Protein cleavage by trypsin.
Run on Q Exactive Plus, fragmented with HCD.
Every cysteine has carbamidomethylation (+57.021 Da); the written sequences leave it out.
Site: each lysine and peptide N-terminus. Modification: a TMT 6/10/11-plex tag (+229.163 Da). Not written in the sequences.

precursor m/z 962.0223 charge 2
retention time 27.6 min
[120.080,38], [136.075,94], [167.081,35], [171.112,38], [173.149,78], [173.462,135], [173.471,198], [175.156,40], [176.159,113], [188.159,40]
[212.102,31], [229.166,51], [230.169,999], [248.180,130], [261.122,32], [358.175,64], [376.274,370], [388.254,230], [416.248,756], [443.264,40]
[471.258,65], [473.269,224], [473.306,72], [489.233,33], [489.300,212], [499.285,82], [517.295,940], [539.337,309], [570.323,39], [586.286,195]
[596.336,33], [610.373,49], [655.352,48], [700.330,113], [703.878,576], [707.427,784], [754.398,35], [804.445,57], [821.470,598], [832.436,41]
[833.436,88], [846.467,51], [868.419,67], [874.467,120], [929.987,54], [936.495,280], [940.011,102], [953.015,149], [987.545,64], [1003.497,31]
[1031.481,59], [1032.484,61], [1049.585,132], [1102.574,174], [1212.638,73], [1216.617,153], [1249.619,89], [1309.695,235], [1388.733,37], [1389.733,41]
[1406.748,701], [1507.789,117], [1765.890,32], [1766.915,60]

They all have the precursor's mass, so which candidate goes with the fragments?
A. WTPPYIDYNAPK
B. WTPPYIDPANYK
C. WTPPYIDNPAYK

Answer: C
Number of matched b and y ions: 16 for A, 17 for B and 20 for C.

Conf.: secure
Annotated peaks:
y1: 376.274
y2: 539.337
y3: 610.373
y4: 707.427
y5: 821.470
y6: 936.495
y7: 1049.585
y8: 1212.638
y9: 1309.695
y9++: 655.352
y10: 1406.748
y10++: 703.878
y11: 1507.789
y11++: 754.398
b1: 416.248
b2: 517.295
b5: 874.467
b6: 987.545
b7: 1102.574
b8: 1216.617
y5-NH3: 804.445
y10-H2O: 1388.733
b2-H2O: 499.285
b3-H2O: 596.336
a1: 388.254
a2: 489.300
a5: 846.467
prec-H2O++: 953.015
NP internal: 212.102
PY internal: 261.122
PPY internal: 358.175
PPYI internal: 471.258
PYID internal: 489.233
PPYID internal: 586.286
PPYIDN internal: 700.330
imm Y: 136.075
tag ion: 230.169
y10-H2O isotope: 1389.733